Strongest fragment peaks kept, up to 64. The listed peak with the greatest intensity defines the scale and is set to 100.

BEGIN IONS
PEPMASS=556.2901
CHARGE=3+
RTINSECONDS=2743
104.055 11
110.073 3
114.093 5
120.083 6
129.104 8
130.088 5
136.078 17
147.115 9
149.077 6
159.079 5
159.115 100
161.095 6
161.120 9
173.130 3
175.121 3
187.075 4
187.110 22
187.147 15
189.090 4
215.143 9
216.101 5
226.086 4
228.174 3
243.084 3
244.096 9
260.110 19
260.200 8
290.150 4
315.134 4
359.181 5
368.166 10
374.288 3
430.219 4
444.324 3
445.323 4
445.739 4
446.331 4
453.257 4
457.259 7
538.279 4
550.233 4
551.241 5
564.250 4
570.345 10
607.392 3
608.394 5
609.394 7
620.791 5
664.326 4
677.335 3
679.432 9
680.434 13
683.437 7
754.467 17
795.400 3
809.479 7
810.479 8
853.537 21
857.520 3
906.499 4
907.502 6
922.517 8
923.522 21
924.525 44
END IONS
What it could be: {"TSLYQHGTLAM[Oxidation]LMGK": 0.35, "TSLYQHGTLAMLM[Oxidation]GK": 0.25, "none of these": 0.40}
Matched peaks for the first candidate:
187.11,y2-NH3
136.08,Y immonium
104.06,M immonium
147.12,y1
161.10,a2
130.09,y1-NH3
189.09,b2
110.07,H immonium

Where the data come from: Cleavage enzyme: trypsin. Instrument: Q Exactive HF-X, HCD.